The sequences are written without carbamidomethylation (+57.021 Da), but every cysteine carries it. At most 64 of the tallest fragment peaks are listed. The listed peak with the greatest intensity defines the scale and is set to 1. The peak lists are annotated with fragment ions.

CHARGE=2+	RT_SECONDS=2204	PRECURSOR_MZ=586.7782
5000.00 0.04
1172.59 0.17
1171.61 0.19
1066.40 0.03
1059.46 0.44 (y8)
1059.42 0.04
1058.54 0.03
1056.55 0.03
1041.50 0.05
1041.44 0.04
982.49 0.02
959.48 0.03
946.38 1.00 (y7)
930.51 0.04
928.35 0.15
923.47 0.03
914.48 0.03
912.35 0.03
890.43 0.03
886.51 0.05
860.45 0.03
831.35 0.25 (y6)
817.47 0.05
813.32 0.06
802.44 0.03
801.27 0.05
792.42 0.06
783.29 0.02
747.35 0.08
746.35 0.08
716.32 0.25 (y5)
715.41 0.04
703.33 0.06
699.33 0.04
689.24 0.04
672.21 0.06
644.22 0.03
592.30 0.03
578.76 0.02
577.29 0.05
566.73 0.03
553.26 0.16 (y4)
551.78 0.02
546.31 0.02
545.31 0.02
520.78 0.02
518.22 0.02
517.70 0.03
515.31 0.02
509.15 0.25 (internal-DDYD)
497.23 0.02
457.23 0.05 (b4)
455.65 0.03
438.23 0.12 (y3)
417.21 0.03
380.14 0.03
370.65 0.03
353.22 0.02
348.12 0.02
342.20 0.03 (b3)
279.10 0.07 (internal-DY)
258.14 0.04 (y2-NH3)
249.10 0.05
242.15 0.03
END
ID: LLDDYDYQK
Certainty: confident
Modifications: none
Calculated mass: 1171.5397 Da
Precursor neutral mass: 1171.542 Da

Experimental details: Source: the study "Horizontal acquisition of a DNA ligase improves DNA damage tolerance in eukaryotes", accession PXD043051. Taxonomy: Adineta vaga. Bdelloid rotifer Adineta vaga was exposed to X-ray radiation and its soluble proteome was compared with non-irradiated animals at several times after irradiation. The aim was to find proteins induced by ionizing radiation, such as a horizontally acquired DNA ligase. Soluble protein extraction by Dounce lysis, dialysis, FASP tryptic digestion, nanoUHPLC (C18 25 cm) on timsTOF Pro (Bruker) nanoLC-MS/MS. The sample: material: whole animal soluble protein extract. Proteolysis was carried out with trypsin. Instrument: timsTOF Pro.